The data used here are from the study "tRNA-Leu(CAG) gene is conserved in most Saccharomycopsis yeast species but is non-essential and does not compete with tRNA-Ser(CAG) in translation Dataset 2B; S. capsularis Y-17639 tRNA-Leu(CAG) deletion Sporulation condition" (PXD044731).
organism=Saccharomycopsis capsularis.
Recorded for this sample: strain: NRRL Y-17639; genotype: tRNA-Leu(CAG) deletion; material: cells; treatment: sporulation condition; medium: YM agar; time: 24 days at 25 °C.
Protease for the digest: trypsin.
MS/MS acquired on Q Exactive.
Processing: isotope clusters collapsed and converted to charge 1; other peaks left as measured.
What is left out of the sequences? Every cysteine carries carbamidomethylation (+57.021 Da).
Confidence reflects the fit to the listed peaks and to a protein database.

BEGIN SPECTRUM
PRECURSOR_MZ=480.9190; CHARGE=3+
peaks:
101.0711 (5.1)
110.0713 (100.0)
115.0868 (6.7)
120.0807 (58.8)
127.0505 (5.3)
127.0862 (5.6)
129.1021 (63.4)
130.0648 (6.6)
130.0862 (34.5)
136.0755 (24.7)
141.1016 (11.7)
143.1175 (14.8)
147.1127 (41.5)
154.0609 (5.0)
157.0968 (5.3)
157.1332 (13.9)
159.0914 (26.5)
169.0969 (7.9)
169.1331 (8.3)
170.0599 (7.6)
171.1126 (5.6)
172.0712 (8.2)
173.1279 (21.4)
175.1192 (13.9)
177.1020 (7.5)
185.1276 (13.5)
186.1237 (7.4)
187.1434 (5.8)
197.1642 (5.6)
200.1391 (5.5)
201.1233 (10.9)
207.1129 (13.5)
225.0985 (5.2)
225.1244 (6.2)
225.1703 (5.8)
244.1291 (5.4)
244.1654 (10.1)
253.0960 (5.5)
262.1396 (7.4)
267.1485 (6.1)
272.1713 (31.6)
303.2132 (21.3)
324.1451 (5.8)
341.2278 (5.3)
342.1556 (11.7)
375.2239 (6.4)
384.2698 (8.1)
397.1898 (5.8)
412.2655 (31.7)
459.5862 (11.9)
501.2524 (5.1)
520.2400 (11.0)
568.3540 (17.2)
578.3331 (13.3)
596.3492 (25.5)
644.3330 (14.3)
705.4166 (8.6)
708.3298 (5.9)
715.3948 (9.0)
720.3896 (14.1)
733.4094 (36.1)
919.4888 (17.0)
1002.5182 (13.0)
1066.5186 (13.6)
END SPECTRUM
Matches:
- RLAAPSHWM(ox)LDK: very high, 99%
Precursor mass error: +0.6 ppm
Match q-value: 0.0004
Source protein: 40S ribosomal protein S4 (DASC09_021130, A0AAV5QIW6)
Position in protein: 11-22
Peak identities:
mz,ion
110.0713,imm H
127.0862,b2-NH3 2+
129.1021,y1-H2O
130.0862,y1-NH3
147.1127,y1
159.0914,imm W
244.1291,y2-H2O
262.1396,y2
341.2278,b3
375.2239,y3
384.2698,a4
412.2655,b4
459.5862,precursor-CH4SO 3+
568.3540,a6
578.3331,b6-H2O
596.3492,b6
705.4166,a7
708.3298,y5
715.3948,b7-H2O
733.4094,b7
919.4888,b8
1002.5182,b9-CH4SO
1066.5186,b9